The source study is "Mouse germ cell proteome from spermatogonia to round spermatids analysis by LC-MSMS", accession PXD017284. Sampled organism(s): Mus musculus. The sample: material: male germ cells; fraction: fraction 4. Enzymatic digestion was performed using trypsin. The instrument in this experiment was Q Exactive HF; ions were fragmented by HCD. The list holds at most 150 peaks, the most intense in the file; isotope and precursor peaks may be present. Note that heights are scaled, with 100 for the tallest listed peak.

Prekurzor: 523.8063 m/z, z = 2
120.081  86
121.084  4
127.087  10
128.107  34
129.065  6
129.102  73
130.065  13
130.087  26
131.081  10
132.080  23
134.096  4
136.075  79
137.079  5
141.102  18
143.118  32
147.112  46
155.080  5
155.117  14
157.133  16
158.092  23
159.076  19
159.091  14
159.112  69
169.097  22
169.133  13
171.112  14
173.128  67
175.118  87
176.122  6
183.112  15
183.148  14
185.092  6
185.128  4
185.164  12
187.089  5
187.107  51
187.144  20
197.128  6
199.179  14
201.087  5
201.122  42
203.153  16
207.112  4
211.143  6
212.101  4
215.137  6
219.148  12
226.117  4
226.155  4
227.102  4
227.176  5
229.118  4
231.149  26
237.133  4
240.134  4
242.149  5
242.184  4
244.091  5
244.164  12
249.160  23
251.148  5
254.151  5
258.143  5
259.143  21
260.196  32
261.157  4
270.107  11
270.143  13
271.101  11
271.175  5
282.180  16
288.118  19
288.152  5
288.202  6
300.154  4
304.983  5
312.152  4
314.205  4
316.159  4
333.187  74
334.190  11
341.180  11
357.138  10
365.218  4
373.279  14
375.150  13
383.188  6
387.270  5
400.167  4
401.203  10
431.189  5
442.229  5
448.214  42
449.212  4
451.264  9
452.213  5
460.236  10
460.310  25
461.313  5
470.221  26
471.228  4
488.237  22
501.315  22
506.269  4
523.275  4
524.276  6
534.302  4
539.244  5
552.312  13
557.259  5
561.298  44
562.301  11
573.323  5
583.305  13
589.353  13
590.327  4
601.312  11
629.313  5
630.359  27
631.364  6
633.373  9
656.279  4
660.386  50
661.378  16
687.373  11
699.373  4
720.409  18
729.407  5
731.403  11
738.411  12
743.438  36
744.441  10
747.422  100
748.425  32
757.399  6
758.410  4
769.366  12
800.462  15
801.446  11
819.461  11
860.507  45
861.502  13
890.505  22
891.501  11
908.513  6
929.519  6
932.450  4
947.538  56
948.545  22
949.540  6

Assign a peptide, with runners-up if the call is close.
VSLSAESLLK, probability 99%

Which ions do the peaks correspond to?
y(1) at 147.112; y(2) at 260.196; y(3) at 373.279; y(4) at 460.310; y(5) at 589.353; y(6) at 660.386; y(7) at 747.422; y(8) at 860.507; y(9) at 947.538; b(2) at 187.107; y(1)-H2O at 129.102; y(1)-NH3 at 130.087; y(2)-H2O at 242.184; y(7)-H2O at 729.407; y(9)-H2O at 929.519; b(2)-H2O at 169.097; b(3)-H2O at 282.180; a(2) at 159.112; internal SAE-H2O at 270.107; internal SLS-H2O at 270.143; internal SAE at 288.118; internal SLS at 288.152; internal SLL at 314.205; internal SAES at 375.150; internal LSAE at 401.203; y(4) iso1 at 461.313; y(7) iso1 at 748.425; y(9) iso1 at 948.545

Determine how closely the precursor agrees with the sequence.
The expected m/z is 523.8082, making the error -3.7 ppm.

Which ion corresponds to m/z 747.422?
m/z 747.422 represents y(7), namely the last 7 residues (SAESLLK), charge 1+.

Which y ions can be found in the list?
y1, y2, y3, y4, y5, y6, y7, y8 and y9.

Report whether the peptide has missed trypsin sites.
It has none.